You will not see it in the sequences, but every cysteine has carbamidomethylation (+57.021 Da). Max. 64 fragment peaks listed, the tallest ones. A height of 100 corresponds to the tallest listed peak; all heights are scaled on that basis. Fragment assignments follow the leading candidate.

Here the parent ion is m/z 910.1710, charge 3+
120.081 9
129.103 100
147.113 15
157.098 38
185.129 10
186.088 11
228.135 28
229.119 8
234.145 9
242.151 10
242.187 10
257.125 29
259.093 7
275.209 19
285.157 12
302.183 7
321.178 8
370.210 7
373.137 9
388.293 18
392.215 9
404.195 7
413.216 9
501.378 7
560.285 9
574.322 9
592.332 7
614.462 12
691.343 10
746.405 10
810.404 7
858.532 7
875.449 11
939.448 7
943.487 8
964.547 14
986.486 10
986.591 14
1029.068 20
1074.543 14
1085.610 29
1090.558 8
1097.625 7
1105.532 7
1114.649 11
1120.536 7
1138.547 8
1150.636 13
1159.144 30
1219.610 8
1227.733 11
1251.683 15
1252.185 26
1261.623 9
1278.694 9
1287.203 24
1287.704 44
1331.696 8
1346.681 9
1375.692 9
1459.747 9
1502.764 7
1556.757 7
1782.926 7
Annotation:
ion	m/z
y1-H2O	129.103
y22++ isotope	1287.704
y19++	1159.144
y18++	1085.610
internal-AGQ	257.125
y21++ isotope	1252.185
y22++	1287.203
y17++	1029.068
y2	275.209
y3	388.293
y1	147.113
y21++	1251.683
y16++	964.547
y8	986.591
y19-NH3++	1150.636
y5	614.462
y9	1114.649
y10	1227.733
y22-NH3++	1278.694
imm(F)	120.081
internal-QED	373.137
internal-QLQ	370.210
y7	858.532
y9-NH3	1097.625
y4	501.378
internal-AGQF	404.195
Assignment: [+42.0106]-IAGQFLETSRDIQLQQEDLILKK, 0.99
Calculated mass: 2727.4807 Da
Mass error: +3.8 ppm
Cleavages seen: 15 of 22
Residues whose order the peaks leave open: G3-Q4, T8-Q13, E17-D18

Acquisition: The sample originates from Borreliella burgdorferi. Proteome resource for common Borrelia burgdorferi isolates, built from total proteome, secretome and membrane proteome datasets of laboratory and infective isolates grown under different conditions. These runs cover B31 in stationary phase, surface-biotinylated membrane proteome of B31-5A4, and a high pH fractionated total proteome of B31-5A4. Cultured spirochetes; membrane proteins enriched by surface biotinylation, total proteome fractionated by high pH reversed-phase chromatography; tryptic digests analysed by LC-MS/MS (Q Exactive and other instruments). Experimental condition: run type: fraction series; strain: B31-5A4; extract: total proteome, high pH reversed-phase fractionation; fraction: fraction 6.